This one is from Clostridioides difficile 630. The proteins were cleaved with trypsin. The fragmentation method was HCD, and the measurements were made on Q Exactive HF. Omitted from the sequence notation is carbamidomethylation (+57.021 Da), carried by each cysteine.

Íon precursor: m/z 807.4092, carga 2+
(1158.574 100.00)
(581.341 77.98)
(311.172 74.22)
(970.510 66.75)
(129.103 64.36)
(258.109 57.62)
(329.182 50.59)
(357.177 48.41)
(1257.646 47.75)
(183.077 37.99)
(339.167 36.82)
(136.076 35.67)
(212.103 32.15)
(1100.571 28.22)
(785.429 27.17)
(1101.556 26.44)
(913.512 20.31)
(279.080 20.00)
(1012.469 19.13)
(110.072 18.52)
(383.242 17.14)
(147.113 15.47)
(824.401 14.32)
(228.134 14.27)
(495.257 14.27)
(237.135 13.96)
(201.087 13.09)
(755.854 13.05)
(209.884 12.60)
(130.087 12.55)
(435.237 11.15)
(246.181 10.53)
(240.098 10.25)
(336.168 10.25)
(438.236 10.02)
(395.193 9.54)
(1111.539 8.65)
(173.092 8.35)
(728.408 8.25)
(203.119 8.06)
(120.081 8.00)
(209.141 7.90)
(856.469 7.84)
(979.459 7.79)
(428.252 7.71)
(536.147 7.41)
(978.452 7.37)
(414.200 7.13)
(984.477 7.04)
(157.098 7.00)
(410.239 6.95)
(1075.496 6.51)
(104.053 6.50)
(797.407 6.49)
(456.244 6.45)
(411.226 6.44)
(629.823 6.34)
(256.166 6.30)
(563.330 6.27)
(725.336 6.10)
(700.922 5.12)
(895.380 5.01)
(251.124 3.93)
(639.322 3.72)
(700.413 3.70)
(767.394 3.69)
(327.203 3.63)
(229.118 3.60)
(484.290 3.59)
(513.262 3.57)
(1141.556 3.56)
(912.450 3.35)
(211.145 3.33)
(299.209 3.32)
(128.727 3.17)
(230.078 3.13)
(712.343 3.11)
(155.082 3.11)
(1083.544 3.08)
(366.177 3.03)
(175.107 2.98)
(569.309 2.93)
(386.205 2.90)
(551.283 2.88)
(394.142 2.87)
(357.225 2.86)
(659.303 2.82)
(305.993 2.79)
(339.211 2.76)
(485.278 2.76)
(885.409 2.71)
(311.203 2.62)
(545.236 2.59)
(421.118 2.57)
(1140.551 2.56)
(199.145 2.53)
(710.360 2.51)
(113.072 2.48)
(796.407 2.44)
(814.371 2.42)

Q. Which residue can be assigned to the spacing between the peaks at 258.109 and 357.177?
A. Spacing 99.068 -> valine (V), residue mass 99.068.

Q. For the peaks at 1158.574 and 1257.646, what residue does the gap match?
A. For a gap of 99.072, the match is valine (V), with residue mass 99.068.

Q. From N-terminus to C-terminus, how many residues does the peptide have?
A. Length: 17 residues.

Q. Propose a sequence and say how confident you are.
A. EAGVVGMGGAGFPTHVK
Est. probability: 99%
Competing matches: none close

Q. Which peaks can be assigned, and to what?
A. 104.053 imm M, 110.072 imm H, 120.081 imm F, 129.103 y1-H2O, 130.087 y1-NH3, 147.113 y1, 157.098 int(GV), 173.092 a2, 183.077 b2-H2O, 199.145 int(VV), 201.087 b2, 209.141 int(HV-CO), 228.134 int(AGV), 237.135 int(HV), 240.098 b3-H2O, 246.181 y2, 256.166 int(GVV), 258.109 b3, 327.203 int(AGVV), 329.182 a4, 336.168 int(PTH), 339.167 b4-H2O, 357.177 b4, 383.242 y3, 428.252 a5, 435.237 int(PTHV), 438.236 b5-H2O, 456.244 b5, 484.290 y4, 495.257 b6-H2O, 513.262 b6, 551.283 y11++, 563.330 y5-H2O, 581.341 y5, 728.408 y6, 785.429 y7, 856.469 y8, 970.510 y10, 1083.544 y11-H2O, 1101.556 y11, 1140.551 y12-H2O, 1141.556 y12-NH3, 1158.574 y12, 1257.646 y13

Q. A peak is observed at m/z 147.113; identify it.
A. m/z 147.113 is due to y1, that is, the last residue (K), charge 1+.